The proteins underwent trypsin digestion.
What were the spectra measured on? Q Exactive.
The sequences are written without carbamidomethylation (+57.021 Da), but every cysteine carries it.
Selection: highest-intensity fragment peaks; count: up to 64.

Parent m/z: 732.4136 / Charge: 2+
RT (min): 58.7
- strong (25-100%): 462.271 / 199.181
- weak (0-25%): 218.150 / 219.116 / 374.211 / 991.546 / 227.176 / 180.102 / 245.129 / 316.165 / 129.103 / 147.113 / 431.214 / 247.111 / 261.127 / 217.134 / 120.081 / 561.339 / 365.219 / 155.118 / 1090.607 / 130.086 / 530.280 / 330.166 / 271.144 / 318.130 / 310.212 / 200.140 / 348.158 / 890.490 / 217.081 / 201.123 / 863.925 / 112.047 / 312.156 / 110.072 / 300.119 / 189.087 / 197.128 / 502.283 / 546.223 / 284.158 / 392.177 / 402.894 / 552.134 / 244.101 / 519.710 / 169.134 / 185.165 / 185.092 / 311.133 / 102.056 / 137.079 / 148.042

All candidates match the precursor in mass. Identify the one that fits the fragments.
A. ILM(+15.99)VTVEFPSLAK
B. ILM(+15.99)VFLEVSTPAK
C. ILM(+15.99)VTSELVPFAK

C. The b and y ions that match come to 7 for A, 6 for B and 10 for C.

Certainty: secure
Fragment annotation:
102.06 → imm E
120.08 → imm F
129.10 → y1-H2O+
130.09 → y1-NH3+
147.11 → y1+
169.13 → internal VP-CO
189.09 → internal TS
197.13 → internal VP
199.18 → a2+
200.14 → y2-H2O+
201.12 → y2-NH3+
217.08 → internal SE
217.13 → internal PF-CO
218.15 → y2+
219.12 → internal M(+15.99)V-CO
227.18 → b2+
245.13 → internal PF
247.11 → internal M(+15.99)V
261.13 → internal LM(+15.99)
300.12 → internal TSE-H2O
310.21 → b3-CH4SO+
312.16 → internal SEL-H2O
316.17 → internal PFA
318.13 → internal TSE
330.17 → internal SEL
348.16 → internal M(+15.99)VT
365.22 → y3+
374.21 → b3+
431.21 → internal TSEL
462.27 → y4+
561.34 → y5+
890.49 → y8+
991.55 → y9+
1090.61 → y10+